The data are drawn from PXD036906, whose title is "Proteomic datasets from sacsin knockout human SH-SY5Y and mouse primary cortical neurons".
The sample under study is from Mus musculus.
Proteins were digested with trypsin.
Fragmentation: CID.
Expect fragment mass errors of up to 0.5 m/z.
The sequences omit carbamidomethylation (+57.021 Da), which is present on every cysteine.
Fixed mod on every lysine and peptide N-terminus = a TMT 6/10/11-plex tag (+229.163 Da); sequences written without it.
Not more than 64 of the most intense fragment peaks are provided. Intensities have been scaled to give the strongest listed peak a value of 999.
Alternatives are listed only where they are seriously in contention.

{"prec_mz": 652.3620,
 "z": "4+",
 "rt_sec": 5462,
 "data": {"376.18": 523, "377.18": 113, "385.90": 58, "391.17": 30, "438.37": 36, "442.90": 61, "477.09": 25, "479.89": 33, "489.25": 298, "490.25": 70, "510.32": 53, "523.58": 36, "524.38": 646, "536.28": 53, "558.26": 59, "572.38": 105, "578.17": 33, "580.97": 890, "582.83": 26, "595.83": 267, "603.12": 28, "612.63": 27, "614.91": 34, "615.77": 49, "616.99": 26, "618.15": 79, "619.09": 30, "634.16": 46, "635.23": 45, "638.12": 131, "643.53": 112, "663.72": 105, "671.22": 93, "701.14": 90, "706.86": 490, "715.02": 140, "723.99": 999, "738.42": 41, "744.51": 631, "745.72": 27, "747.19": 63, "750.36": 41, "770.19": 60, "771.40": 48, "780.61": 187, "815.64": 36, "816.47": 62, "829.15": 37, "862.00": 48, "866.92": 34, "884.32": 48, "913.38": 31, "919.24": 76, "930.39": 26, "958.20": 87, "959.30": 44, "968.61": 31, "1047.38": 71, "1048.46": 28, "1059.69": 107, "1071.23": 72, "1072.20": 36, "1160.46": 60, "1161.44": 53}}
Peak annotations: y1+ +K = 376.18; y2+ +L = 489.25; y3+ +E = 618.15; y4+ +E = 747.19; y10++ = 723.99; y11++ +L = 780.61; y12++ +Y = 862.00; b3+ +TNL = 558.26; b4+ +I = 671.22; b5+ +V = 770.19; b6+ +N = 884.32; b7+ +Y = 1047.38; b7++ = 524.38; b8+ +L = 1160.46; b8++ = 580.97; b16++ = 1059.69; y10-H2O++ or y10-NH3++ = 715.02; y1+ 13C = 377.18; y2+ 13C = 490.25; y3+ 13C = 619.09; b7+ 13C = 1048.46; b8+ 13C = 1161.44
Best match: TNLIVNYLPQNMTQEELK
Conf.: 99%
Molecular formula: C110[13C]8H194N26[15N]2O35S; Monoisotopic mass: 2605.4191 Da; Precursor mass error: -0.1 ppm; Intensity explained: 58%; Species: Mus musculus; Measured neutral mass: 2605.419 Da; Stretches of unproven order: T1-L3, P9-Q14